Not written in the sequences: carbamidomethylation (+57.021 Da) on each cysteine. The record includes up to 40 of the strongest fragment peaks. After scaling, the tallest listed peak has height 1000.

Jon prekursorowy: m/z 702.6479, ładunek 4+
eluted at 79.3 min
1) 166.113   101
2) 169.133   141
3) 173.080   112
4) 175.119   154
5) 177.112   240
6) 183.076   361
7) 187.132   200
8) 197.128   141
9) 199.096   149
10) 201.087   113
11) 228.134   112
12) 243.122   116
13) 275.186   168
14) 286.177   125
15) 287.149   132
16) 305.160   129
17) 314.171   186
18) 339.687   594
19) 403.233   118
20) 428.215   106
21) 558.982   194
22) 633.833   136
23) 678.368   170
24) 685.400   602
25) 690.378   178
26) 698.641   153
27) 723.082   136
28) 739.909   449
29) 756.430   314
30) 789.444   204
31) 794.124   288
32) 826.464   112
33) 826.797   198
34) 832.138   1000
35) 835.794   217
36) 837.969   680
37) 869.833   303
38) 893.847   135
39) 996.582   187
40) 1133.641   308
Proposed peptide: (ac)-SALNLTVRVHPVVLFQVVDAFERR
Estimated probability: 99%
Alternative assignments: n/a
Molecular formula: C128H207N37O34
Calculated monoisotopic mass: 2806.5606 Da
Mass error: +0.7 ppm
Backbone bonds with an ion: 13 of 23
Protein: Eukaryotic translation initiation factor 3 subunit F-1 (eIF3f1, Q9VN50)
Precursor neutral mass: 2806.562 Da
Order not fixed by the main ion series: S1-A2, T6-V9, F15-D19, A20-E22
Peak annotations: y1+ (175.119) | y2++ (166.113) | y5+ (678.368) | y5++ (339.687) | y10++ (633.833) | y11++ (690.378) | y12++ (739.909) | y13++ (789.444) | y14++ (837.969) | y14+++ (558.982) | y19+++ (756.430) | y20+++ (794.124) | y21+++ (832.138) | y22+++ (869.833) | b2+ (201.087) | b3+ (314.171) | b4+ (428.215) | b9+ (996.582) | b10+ (1133.641) | b2-H2O+ (183.076) | a3+ (286.177) | int(PV-CO) (169.133) | int(PV) (197.128) | int(LN) (228.134)

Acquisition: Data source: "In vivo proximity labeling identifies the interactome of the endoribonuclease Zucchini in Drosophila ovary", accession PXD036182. The sample was taken from Drosophila melanogaster. The sample: material: ovary; genotype: transgenic Zucchini-TurboID; treatment: bait: Zucchini-TurboID; extract: streptavidin-enriched biotinylated peptides. Protease: trypsin. Measured on Orbitrap Eclipse (HCD).